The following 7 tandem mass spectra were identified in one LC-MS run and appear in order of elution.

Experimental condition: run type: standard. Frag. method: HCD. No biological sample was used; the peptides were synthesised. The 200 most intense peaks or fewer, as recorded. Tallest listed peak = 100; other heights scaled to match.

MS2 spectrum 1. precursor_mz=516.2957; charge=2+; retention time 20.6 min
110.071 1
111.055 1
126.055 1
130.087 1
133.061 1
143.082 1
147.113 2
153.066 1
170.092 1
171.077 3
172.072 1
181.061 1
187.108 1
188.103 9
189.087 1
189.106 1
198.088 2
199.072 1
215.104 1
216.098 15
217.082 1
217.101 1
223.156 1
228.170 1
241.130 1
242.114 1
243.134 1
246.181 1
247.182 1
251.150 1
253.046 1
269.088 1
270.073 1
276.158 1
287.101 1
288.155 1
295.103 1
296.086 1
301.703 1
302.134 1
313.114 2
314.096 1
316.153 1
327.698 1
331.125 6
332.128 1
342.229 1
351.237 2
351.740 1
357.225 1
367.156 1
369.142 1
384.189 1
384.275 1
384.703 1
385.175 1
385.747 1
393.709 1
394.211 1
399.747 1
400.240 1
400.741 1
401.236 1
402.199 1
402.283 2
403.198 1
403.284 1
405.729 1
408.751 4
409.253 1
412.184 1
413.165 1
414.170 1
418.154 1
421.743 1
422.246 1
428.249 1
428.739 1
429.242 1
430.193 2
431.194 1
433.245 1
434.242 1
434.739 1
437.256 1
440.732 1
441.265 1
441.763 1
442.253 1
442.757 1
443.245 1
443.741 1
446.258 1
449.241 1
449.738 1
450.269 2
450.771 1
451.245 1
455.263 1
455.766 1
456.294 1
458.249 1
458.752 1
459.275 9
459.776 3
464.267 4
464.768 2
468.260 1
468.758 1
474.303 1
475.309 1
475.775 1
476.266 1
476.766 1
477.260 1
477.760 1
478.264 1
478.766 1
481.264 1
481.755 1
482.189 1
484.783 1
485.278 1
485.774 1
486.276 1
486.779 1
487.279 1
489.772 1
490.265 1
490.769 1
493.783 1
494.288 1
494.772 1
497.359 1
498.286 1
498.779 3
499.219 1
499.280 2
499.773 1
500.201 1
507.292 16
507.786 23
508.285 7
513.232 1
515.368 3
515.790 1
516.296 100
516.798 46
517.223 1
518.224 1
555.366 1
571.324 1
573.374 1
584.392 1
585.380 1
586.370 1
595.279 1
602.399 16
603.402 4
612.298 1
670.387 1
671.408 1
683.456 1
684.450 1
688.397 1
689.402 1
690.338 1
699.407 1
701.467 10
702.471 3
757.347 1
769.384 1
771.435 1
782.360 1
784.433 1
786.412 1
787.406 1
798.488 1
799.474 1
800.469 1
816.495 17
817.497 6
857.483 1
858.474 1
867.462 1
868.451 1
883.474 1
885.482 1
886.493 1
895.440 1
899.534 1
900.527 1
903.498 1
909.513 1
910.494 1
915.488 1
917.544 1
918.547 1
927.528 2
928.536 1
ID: NTDVSIRVK, probability 0.99
PTMs: none | Theoretical neutral mass: 1030.5771 Da | Error: -0.3 ppm | Share of listed intensity explained: 87% | Stretches of unproven order: S5-I6
Fragment assignments: 130.087 y1-NH3, 147.113 y1, 187.108 internal-VS, 188.103 a2, 189.087 internal-TD-CO, 189.106 a2 13C, 198.088 b2-H2O, 199.072 b2-NH3, 215.104 internal-DV, 216.098 b2, 217.082 internal-TD, 217.101 b2 13C, 228.170 y2-H2O, 246.181 y2, 247.182 y2 13C, 301.703 y5++, 302.134 internal-DVS, 313.114 b3-H2O, 314.096 b3-NH3, 316.153 internal-TDV, 331.125 b3, 332.128 b3 13C, 342.229 y6-H2O++, 351.237 y6++, 351.740 y6++ 13C, 357.225 internal-SIR, 384.275 y3-H2O, 384.703 b7-H2O++, 393.709 b7++, 394.211 b7++ 13C, 399.747 y7-H2O++, 400.240 y7-NH3++, 402.199 a4, 402.283 y3, 403.284 y3 13C, 408.751 y7++, 409.253 y7++ 13C, 412.184 b4-H2O, 413.165 b4-NH3, 414.170 b4-NH3 13C, 430.193 b4, 431.194 b4 13C, 434.242 b8-H2O++, 434.739 b8-H2O++ 13C, 443.245 b8++, 450.269 y8-H2O++, 450.771 y8-H2O++ 13C, 456.294 internal-VSIR, 459.275 y8++, 459.776 y8++ 13C, 497.359 y4-H2O, 499.219 b5-H2O, 500.201 b5-NH3, 507.292 parent-H2O++, 507.786 parent-NH3++, 508.285 parent-NH3++ 13C, 516.296 parent++, 516.798 parent++ 13C, 584.392 y5-H2O, 602.399 y5, 603.402 y5 13C, 612.298 b6-H2O, 683.456 y6-H2O, 701.467 y6, 702.471 y6 13C, 769.384 b7-NH3, 786.412 b7, 798.488 y7-H2O, 799.474 y7-NH3, 816.495 y7, 817.497 y7 13C, 857.483 a8, 867.462 b8-H2O, 868.451 b8-NH3, 885.482 b8, 886.493 b8 13C, 899.534 y8-H2O, 917.544 y8, 918.547 y8 13C

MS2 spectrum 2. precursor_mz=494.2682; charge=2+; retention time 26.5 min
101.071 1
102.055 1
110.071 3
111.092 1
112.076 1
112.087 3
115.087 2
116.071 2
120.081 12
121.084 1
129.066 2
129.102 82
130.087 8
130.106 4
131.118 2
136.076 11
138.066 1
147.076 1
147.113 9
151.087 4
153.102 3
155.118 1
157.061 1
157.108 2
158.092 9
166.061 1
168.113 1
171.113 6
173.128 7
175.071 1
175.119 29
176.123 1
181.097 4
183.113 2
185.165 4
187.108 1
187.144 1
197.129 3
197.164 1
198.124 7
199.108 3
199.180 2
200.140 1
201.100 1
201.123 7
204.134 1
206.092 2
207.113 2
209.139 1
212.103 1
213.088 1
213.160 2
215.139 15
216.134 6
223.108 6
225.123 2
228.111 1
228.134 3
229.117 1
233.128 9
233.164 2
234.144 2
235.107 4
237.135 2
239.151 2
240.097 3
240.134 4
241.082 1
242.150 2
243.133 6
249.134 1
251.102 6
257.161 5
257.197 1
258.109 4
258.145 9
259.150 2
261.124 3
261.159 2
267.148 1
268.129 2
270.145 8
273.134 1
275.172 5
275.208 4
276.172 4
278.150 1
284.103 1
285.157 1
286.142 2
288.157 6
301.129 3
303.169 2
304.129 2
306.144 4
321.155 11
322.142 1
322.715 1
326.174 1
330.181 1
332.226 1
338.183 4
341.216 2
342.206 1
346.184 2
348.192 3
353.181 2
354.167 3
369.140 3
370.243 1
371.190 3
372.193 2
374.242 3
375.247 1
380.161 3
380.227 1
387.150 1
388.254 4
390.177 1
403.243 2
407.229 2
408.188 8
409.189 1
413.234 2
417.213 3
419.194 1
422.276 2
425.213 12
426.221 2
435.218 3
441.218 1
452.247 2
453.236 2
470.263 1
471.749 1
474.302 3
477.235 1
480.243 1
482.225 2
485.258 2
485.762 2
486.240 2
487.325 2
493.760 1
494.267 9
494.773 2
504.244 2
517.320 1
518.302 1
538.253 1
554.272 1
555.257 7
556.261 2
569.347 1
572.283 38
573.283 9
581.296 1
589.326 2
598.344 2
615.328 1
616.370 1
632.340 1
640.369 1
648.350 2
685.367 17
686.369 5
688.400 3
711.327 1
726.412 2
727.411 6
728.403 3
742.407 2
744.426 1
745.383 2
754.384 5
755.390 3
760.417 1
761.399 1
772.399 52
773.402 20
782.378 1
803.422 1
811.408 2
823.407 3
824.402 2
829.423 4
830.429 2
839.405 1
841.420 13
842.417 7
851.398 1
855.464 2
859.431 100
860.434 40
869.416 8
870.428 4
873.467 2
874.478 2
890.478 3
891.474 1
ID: KSSIFSYR, probability 0.99
PTMs: none | Theoretical neutral mass: 986.5185 Da | Error: +3.4 ppm | Share of listed intensity explained: 56% | Stretches of unproven order: none
Fragment assignments: 112.087 imm(R-NH3), 120.081 imm(F), 121.084 imm(F) 13C, 136.076 imm(Y), 147.076 internal-SS-CO, 157.061 internal-SS-H2O, 157.108 y1-H2O, 158.092 y1-NH3, 173.128 internal-SI-CO, 175.071 internal-SS, 175.119 y1, 176.123 y1 13C, 183.113 internal-SI-H2O, 198.124 b2-H2O, 199.108 b2-NH3, 201.123 internal-SI, 207.113 internal-FS-CO, 216.134 b2, 223.108 internal-SY-CO, 233.164 internal-IF-CO, 235.107 internal-FS, 251.102 internal-SY, 261.159 internal-IF, 270.145 internal-SSI-H2O, 275.172 a3, 285.157 b3-H2O, 286.142 b3-NH3, 288.157 internal-SSI, 303.169 b3, 321.155 y2-NH3, 330.181 internal-SIF-H2O, 338.183 y2, 348.192 internal-SIF, 408.188 y3-NH3, 409.189 y3-NH3 13C, 425.213 y3, 485.258 parent-H2O++, 485.762 parent-H2O++ 13C, 494.267 parent++, 494.773 parent++ 13C, 554.272 y4-H2O, 555.257 y4-NH3, 556.261 y4-NH3 13C, 572.283 y4, 573.283 y4 13C, 632.340 b6-H2O, 685.367 y5, 686.369 y5 13C, 754.384 y6-H2O, 755.390 y6-H2O 13C, 772.399 y6, 773.402 y6 13C, 841.420 y7-H2O, 842.417 y7-H2O 13C, 859.431 y7, 860.434 y7 13C

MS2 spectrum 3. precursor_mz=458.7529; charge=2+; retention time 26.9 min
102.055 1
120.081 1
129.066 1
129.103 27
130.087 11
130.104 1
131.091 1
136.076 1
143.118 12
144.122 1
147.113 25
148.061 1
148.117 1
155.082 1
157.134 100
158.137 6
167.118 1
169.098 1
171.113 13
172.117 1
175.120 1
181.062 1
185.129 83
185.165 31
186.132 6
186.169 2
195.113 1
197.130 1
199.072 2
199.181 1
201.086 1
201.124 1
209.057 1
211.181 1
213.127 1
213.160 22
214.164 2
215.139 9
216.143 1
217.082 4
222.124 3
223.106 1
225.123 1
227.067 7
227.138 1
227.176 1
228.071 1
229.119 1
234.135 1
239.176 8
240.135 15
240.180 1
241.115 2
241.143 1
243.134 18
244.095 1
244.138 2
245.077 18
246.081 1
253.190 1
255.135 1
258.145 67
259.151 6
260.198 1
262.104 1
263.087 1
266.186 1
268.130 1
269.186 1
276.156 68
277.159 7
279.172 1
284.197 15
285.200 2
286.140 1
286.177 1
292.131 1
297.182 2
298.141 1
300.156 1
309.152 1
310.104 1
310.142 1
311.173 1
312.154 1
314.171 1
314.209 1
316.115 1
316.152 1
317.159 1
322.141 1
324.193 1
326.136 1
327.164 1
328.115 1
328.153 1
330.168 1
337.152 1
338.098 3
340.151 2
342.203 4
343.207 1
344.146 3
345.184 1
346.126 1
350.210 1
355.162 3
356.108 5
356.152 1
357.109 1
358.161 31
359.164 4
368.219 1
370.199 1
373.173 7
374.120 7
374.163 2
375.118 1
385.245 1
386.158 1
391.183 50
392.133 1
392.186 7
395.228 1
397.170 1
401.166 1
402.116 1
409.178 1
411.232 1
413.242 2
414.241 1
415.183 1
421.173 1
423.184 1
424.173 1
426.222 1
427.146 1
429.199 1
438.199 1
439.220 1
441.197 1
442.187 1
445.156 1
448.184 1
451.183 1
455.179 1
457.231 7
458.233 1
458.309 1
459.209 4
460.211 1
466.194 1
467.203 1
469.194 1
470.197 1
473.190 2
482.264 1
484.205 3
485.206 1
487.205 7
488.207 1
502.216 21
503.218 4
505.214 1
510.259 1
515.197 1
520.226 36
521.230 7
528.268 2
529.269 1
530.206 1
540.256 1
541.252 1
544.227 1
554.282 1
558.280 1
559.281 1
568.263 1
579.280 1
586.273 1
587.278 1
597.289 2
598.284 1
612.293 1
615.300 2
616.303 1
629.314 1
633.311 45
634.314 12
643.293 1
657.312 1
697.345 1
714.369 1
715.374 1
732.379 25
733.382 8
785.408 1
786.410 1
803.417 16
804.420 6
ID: LAVLEDEK, probability 0.99
PTMs: none | Theoretical neutral mass: 915.4913 Da | Error: -0.1 ppm | Share of listed intensity explained: 88% | Stretches of unproven order: none
Fragment assignments: 102.055 imm(E), 129.103 y1-H2O, 130.087 y1-NH3, 130.104 y1-H2O 13C, 131.091 y1-NH3 13C, 143.118 internal-AV-CO, 144.122 internal-AV-CO 13C, 147.113 y1, 148.117 y1 13C, 157.134 a2, 158.137 a2 13C, 167.118 b2-H2O, 171.113 internal-AV, 172.117 internal-AV 13C, 185.129 b2, 185.165 internal-VL-CO, 186.132 b2 13C, 186.169 internal-VL-CO 13C, 213.160 internal-VL, 214.164 internal-VL 13C, 215.139 internal-LE-CO, 216.143 internal-LE-CO 13C, 217.082 internal-ED-CO, 225.123 internal-LE-H2O, 227.067 internal-ED-H2O, 228.071 internal-ED-H2O 13C, 243.134 internal-LE, 244.138 internal-LE 13C, 245.077 internal-ED, 246.081 internal-ED 13C, 258.145 y2-H2O, 259.151 y2-H2O 13C, 266.186 b3-H2O, 276.156 y2, 277.159 y2 13C, 284.197 b3, 285.200 b3 13C, 317.159 y5++, 324.193 internal-VLE-H2O, 340.151 internal-LED-H2O, 342.203 internal-VLE, 343.207 internal-VLE 13C, 356.108 internal-EDE-H2O, 357.109 internal-EDE-H2O 13C, 358.161 internal-LED, 359.164 internal-LED 13C, 373.173 y3-H2O, 374.120 internal-EDE, 391.183 y3, 392.186 y3 13C, 413.242 internal-AVLE, 457.231 internal-VLED, 458.233 internal-VLED 13C, 487.205 internal-LEDE, 488.207 internal-LEDE 13C, 502.216 y4-H2O, 503.218 y4-H2O 13C, 520.226 y4, 521.230 y4 13C, 615.300 y5-H2O, 616.303 y5-H2O 13C, 633.311 y5, 634.314 y5 13C, 714.369 y6-H2O, 715.374 y6-H2O 13C, 732.379 y6, 733.382 y6 13C, 785.408 y7-H2O, 786.410 y7-H2O 13C, 803.417 y7, 804.420 y7 13C

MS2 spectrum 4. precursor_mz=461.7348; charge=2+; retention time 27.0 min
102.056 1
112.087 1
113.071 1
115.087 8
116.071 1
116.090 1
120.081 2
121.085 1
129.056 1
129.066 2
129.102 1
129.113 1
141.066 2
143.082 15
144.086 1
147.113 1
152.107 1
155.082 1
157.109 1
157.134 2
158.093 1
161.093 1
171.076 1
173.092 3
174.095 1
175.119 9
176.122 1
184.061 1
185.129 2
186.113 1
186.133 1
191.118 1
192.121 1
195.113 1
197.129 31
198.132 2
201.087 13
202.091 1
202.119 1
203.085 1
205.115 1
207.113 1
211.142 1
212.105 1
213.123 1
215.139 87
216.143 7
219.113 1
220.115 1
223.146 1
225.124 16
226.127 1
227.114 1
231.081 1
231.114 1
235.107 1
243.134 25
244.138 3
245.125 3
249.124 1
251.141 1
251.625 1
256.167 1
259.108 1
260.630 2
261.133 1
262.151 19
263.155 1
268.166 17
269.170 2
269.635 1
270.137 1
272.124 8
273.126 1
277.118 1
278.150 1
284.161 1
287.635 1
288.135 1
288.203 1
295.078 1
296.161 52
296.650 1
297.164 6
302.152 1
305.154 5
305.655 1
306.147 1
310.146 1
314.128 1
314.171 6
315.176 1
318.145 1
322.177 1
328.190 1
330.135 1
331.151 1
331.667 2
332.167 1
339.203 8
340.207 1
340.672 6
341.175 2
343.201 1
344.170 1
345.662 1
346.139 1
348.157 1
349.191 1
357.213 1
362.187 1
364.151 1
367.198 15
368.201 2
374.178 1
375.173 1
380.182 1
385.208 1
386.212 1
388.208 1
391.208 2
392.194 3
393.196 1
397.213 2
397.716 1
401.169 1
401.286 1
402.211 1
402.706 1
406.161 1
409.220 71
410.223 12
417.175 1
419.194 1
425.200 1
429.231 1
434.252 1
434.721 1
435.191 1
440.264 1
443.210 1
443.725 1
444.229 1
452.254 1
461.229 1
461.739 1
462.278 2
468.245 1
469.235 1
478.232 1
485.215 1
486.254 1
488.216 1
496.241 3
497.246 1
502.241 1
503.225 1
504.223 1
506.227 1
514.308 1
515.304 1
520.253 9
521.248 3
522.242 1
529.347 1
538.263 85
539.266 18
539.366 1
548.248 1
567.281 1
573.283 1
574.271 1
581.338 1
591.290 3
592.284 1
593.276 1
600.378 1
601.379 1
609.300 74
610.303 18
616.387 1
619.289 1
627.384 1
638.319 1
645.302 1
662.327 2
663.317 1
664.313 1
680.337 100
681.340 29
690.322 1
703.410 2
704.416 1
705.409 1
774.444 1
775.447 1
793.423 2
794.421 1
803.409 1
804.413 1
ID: ELAAEFSR, probability 0.99
PTMs: none | Theoretical neutral mass: 921.4556 Da | Error: -0.6 ppm | Share of listed intensity explained: 88% | Stretches of unproven order: none
Fragment assignments: 102.056 a1, 112.087 imm(R-NH3), 115.087 internal-AA-CO, 116.090 internal-AA-CO 13C, 120.081 imm(F), 121.085 imm(F) 13C, 129.113 imm(R), 143.082 internal-AA, 144.086 internal-AA 13C, 157.109 y1-H2O, 157.134 internal-LA-CO, 158.093 y1-NH3, 173.092 internal-AE-CO, 174.095 internal-AE-CO 13C, 175.119 y1, 176.122 y1 13C, 185.129 internal-LA, 186.133 internal-LA 13C, 201.087 internal-AE, 202.091 internal-AE 13C, 207.113 internal-FS-CO, 215.139 a2, 216.143 a2 13C, 225.124 b2-H2O, 226.127 b2-H2O 13C, 235.107 internal-FS, 243.134 b2, 244.138 b2 13C, 245.125 y2-NH3, 249.124 internal-EF-CO, 256.167 internal-LAA, 259.108 internal-EF-H2O, 260.630 y4-H2O++, 261.133 y4-H2O++ 13C, 262.151 y2, 263.155 y2 13C, 269.635 y4++, 270.137 y4++ 13C, 272.124 internal-AAE, 273.126 internal-AAE 13C, 277.118 internal-EF, 296.161 b3-H2O, 297.164 b3-H2O 13C, 305.154 y5++, 305.655 y5++ 13C, 314.171 b3, 315.176 b3 13C, 331.667 y6-H2O++, 332.167 y6-H2O++ 13C, 340.672 y6++, 341.175 y6++ 13C, 346.139 internal-EFS-H2O, 348.157 internal-AEF, 357.213 a4, 364.151 internal-EFS, 367.198 b4-H2O, 368.201 b4-H2O 13C, 385.208 b4, 386.212 b4 13C, 388.208 y7-H2O++, 391.208 y3-H2O, 392.194 y3-NH3, 393.196 y3-NH3 13C, 397.213 y7++, 397.716 y7++ 13C, 409.220 y3, 410.223 y3 13C, 419.194 internal-AAEF, 435.191 internal-AEFS, 461.739 parent++, 496.241 b5-H2O, 497.246 b5-H2O 13C, 520.253 y4-H2O, 538.263 y4, 539.266 y4 13C, 591.290 y5-H2O, 609.300 y5, 610.303 y5 13C, 662.327 y6-H2O, 663.317 y6-NH3, 680.337 y6, 681.340 y6 13C, 793.423 y7, 794.421 y7 13C

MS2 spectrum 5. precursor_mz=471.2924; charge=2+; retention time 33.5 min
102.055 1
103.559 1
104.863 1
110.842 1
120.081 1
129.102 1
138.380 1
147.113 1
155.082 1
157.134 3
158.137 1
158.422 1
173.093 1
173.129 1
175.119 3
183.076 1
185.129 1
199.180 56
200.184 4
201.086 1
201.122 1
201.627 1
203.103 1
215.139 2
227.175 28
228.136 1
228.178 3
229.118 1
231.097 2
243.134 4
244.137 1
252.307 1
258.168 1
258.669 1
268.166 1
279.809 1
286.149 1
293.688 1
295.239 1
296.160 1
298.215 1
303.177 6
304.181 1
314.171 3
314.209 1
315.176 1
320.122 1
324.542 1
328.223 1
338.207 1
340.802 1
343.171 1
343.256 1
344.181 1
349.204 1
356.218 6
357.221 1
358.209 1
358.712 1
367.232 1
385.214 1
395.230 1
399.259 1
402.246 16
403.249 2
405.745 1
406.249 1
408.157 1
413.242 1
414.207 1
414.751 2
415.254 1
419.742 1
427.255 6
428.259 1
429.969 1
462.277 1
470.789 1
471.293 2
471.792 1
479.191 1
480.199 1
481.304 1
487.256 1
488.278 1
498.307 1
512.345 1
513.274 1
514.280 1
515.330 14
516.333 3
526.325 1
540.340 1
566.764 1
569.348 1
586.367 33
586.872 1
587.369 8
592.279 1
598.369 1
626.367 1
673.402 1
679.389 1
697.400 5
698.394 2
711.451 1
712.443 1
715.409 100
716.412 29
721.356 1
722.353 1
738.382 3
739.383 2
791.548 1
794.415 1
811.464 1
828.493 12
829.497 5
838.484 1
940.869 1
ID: LLEAIVQR, probability 0.99
PTMs: none | Theoretical neutral mass: 940.5706 Da | Error: -0.3 ppm | Share of listed intensity explained: 92% | Stretches of unproven order: none
Fragment assignments: 102.055 imm(E), 157.134 internal-AI-CO, 158.137 internal-AI-CO 13C, 173.093 internal-EA-CO, 175.119 y1, 183.076 internal-EA-H2O, 185.129 internal-AI, 199.180 a2, 200.184 a2 13C, 201.086 internal-EA, 215.139 internal-LE-CO, 227.175 b2, 228.136 internal-VQ, 228.178 b2 13C, 243.134 internal-LE, 244.137 internal-LE 13C, 258.168 y4++, 258.669 y4++ 13C, 286.149 y2-NH3, 293.688 y5++, 296.160 internal-LEA-H2O, 303.177 y2, 304.181 y2 13C, 314.171 internal-LEA, 315.176 internal-LEA 13C, 328.223 a3, 338.207 b3-H2O, 349.204 y6-H2O++, 356.218 b3, 357.221 b3 13C, 358.209 y6++, 358.712 y6++ 13C, 399.259 a4, 402.246 y3, 403.249 y3 13C, 405.745 y7-H2O++, 406.249 y7-H2O++ 13C, 413.242 internal-EAIV, 414.751 y7++, 415.254 y7++ 13C, 427.255 b4, 428.259 b4 13C, 471.293 parent++, 471.792 parent++ 13C, 498.307 y4-NH3, 512.345 a5, 515.330 y4, 516.333 y4 13C, 540.340 b5, 586.367 y5, 587.369 y5 13C, 697.400 y6-H2O, 715.409 y6, 716.412 y6 13C, 811.464 y7-NH3, 828.493 y7, 829.497 y7 13C

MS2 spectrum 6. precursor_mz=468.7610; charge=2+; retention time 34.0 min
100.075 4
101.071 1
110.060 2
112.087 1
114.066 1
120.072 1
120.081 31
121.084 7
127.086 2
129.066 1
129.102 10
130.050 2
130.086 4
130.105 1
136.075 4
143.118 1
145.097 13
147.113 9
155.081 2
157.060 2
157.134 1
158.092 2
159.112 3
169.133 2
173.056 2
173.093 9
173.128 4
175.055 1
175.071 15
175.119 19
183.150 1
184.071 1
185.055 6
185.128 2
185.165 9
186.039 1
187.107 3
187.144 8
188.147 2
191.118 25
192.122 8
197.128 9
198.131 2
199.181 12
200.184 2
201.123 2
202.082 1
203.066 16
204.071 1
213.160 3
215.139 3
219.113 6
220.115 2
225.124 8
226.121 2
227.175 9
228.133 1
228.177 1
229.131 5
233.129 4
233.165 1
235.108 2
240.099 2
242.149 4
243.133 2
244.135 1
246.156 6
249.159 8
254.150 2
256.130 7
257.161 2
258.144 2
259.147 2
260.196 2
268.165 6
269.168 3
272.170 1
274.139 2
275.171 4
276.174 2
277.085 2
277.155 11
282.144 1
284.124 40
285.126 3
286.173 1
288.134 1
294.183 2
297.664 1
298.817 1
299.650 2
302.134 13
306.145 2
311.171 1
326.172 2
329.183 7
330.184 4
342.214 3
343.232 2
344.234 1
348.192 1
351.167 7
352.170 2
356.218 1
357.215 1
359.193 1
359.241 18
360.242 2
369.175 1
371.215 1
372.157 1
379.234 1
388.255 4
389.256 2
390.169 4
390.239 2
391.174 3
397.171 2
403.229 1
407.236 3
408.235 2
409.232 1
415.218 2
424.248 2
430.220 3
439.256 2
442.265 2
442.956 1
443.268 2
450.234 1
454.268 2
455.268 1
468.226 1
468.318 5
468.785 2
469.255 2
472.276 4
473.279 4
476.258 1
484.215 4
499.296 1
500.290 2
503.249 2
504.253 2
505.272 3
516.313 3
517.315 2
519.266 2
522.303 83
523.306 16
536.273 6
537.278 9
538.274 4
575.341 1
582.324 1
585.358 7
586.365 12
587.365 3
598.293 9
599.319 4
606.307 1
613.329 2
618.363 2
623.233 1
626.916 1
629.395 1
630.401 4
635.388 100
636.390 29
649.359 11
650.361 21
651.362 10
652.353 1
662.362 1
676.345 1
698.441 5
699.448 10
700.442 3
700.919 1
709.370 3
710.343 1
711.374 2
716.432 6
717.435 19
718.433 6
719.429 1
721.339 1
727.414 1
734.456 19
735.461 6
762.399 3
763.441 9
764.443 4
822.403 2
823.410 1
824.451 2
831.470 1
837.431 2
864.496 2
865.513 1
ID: DSVLYIAR, probability 0.99
PTMs: none | Theoretical neutral mass: 935.5076 Da | Error: -0.2 ppm | Share of listed intensity explained: 46% | Stretches of unproven order: D1-S2
Fragment assignments: 112.087 imm(R-NH3), 136.075 imm(Y), 157.134 internal-IA-CO, 158.092 y1-NH3, 159.112 internal-SV-CO, 175.071 a2, 175.119 y1, 185.055 b2-H2O, 185.128 internal-IA, 185.165 internal-VL-CO, 187.107 internal-SV, 203.066 b2, 204.071 b2 13C, 213.160 internal-VL, 229.131 y2-NH3, 246.156 y2, 249.159 internal-LY-CO, 274.139 a3, 277.155 internal-LY, 284.124 b3-H2O, 285.126 b3-H2O 13C, 302.134 b3, 342.214 y3-NH3, 348.192 internal-YIA, 359.241 y3, 360.242 y3 13C, 390.239 internal-LYI, 415.218 b4, 505.272 y4-NH3, 522.303 y4, 523.306 y4 13C, 618.363 y5-NH3, 635.388 y5, 636.390 y5 13C, 717.435 y6-NH3, 718.433 y6-NH3 13C, 734.456 y6, 735.461 y6 13C, 762.399 b7

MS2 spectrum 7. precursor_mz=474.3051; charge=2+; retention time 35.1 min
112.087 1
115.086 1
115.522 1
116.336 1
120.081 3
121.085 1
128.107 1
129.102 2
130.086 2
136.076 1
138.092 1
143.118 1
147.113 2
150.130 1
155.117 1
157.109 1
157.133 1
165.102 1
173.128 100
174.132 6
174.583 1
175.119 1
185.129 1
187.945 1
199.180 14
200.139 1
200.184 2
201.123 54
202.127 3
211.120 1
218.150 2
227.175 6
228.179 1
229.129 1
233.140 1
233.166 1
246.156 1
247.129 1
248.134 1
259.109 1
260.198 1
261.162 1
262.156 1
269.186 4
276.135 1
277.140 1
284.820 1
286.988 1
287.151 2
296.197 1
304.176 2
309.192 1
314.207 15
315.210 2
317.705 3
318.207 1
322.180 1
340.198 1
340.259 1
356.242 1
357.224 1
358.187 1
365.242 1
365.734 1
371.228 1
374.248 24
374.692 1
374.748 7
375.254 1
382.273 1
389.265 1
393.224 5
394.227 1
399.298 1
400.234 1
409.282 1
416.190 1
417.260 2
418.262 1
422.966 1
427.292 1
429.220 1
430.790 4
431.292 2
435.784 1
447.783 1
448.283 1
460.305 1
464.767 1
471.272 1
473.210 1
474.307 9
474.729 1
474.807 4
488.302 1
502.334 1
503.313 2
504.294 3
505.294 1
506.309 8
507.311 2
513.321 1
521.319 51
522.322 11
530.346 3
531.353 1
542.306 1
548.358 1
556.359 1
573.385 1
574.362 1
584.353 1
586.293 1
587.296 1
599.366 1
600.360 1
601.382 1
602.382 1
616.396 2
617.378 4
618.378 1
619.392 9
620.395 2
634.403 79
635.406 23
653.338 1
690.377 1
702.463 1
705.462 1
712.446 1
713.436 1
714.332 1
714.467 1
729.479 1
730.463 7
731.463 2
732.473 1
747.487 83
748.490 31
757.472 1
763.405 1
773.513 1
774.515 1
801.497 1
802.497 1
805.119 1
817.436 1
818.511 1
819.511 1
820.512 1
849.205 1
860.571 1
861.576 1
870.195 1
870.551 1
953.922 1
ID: SLLLFRAK, probability 0.99
PTMs: none | Theoretical neutral mass: 946.5964 Da | Error: -0.8 ppm | Share of listed intensity explained: 89% | Stretches of unproven order: none
Fragment assignments: 112.087 imm(R-NH3), 120.081 imm(F), 121.085 imm(F) 13C, 129.102 y1-H2O, 130.086 y1-NH3, 147.113 y1, 173.128 a2, 174.132 a2 13C, 199.180 internal-LL-CO, 200.139 y2-H2O, 200.184 internal-LL-CO 13C, 201.123 b2, 202.127 b2 13C, 218.150 y2, 227.175 internal-LL, 228.179 internal-LL 13C, 261.162 y4++, 296.197 b3-H2O, 304.176 internal-FR, 309.192 y5-NH3++, 314.207 b3, 315.210 b3 13C, 317.705 y5++, 318.207 y5++ 13C, 340.259 internal-LLL, 356.242 y3-H2O, 357.224 y3-NH3, 365.734 b6++, 374.248 y3, 375.254 y3 13C, 399.298 a4, 409.282 b4-H2O, 417.260 internal-LFR, 418.262 internal-LFR 13C, 427.292 b4, 430.790 y7++, 431.292 y7++ 13C, 474.307 parent++, 474.807 parent++ 13C, 488.302 internal-LFRA, 504.294 y4-NH3, 505.294 y4-NH3 13C, 521.319 y4, 522.322 y4 13C, 530.346 internal-LLFR, 531.353 internal-LLFR 13C, 574.362 b5, 617.378 y5-NH3, 618.378 y5-NH3 13C, 634.403 y5, 635.406 y5 13C, 702.463 a6, 712.446 b6-H2O, 713.436 b6-NH3, 730.463 b6, 731.463 b6 13C, 732.473 b6 13C2, 747.487 y6, 748.490 y6 13C, 801.497 b7, 802.497 b7 13C, 860.571 y7, 861.576 y7 13C